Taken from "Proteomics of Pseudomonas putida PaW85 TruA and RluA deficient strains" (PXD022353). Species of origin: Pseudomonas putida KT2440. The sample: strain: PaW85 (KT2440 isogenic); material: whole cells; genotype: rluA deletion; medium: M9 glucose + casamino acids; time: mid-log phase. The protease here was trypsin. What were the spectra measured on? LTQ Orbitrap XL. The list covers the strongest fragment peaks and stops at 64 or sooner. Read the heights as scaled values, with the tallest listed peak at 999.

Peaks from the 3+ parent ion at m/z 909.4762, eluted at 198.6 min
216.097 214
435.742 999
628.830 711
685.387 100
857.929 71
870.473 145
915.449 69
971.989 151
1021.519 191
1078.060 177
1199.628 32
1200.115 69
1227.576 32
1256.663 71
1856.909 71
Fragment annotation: {"y7": 870.473, "y7^2": 435.742, "y10 +TLD": 1199.628, "y11 +G": 1256.663, "y11^2": 628.830, "y15^2": 857.929, "y16^2 +D": 915.449, "y17^2 +I": 971.989, "y18^2 +V": 1021.519, "y19^2 +L": 1078.060, "b2 +TN": 216.097, "b6": 685.387}
What it could be:
- TNLDKLVIDLETN[Deamidated]GTLDPEEAIRR [90%]
Calculated mass: 2725.4134 Da
Cleavages seen: 9 of 23
Protein match: DNA-directed RNA polymerase subunit alpha (rpoA, Q88QL1)
Position in protein: 195-218
Measured neutral mass: 2725.407 Da
Order not fixed by the main ion series: T1-N2, L3-K5, L10-N13, T15-D17, P18-R24